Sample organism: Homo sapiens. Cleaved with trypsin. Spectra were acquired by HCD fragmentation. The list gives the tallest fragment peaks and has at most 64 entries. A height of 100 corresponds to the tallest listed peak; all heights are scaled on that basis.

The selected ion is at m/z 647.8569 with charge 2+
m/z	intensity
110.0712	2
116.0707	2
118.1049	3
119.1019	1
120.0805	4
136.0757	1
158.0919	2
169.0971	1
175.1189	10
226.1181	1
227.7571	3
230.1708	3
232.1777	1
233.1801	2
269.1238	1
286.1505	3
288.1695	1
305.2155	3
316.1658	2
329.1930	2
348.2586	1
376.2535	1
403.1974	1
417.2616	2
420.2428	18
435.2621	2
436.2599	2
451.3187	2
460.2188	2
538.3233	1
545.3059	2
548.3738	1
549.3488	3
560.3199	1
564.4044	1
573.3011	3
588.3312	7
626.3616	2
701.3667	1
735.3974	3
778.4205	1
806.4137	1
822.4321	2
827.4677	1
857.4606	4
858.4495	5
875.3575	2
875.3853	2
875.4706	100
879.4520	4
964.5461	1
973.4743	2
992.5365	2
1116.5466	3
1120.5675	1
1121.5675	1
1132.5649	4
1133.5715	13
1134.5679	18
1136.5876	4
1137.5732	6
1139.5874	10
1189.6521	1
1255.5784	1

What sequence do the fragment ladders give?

The precursor at m/z 647.8569 with charge 2+ has a neutral mass of 1293.699 Da.

The y series goes from the C-terminus, and its starting value is water plus a proton (19.018):
y1 175.1189: +156.1011 = R
y? 560.3199: +385.2010 = a gap, left open
y? 778.4205: +218.1006 = a gap that could be A + F
y? 875.4706: +97.0501 = P
The gap from the last y ion to the whole peptide (MH+) is 419.24, which corresponds to D with the terminal +304.21

b series, reading in from the N-terminus, initial value a proton (1.007):
b1 420.2428: +419.2355 = D with the terminal +304.21
b3 588.3312: +168.0884 = a gap that could be A + P
b4 735.3974: +147.0662 = F
b5 822.4321: +87.0347 = S
b6 879.4520: +57.0199 = G
b7 992.5365: +113.0845 = L/I
Last b ion to whole peptide (MH+, less water): 284.16 = a gap that could be Q + R

b 588.3312 plus y 778.4205 differs from the neutral mass plus two protons by 71.04 = A
b 992.5365 plus y 175.1189 differs from the neutral mass plus two protons by 128.06 = Q

The match is the peptide (+304.21)-DPAFSGLQR. Its calculated mass is 1293.700 Da. The masses do not tell L from I, so that choice is not read from the ladders.

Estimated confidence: secure
Peak identities: 875.4706 (y8), 420.2428 (b1), 175.1189 (y1), 588.3312 (b3), 858.4495 (y8-NH3), 120.0805 (F immonium), 857.4606 (y8-H2O), 879.4520 (b6), 735.3974 (b4), 573.3011 (PAFSGL internal), 286.1505 (y2-NH3), 305.2155 (cleaved tag), 992.5365 (b7), 158.0919 (y1-NH3), 316.1658 (PAF internal), 822.4321 (b5), 460.2188 (PAFSG internal), 169.0971 (PA internal), 778.4205 (y7), 403.1974 (PAFS internal), 964.5461 (a7), 560.3199 (y5)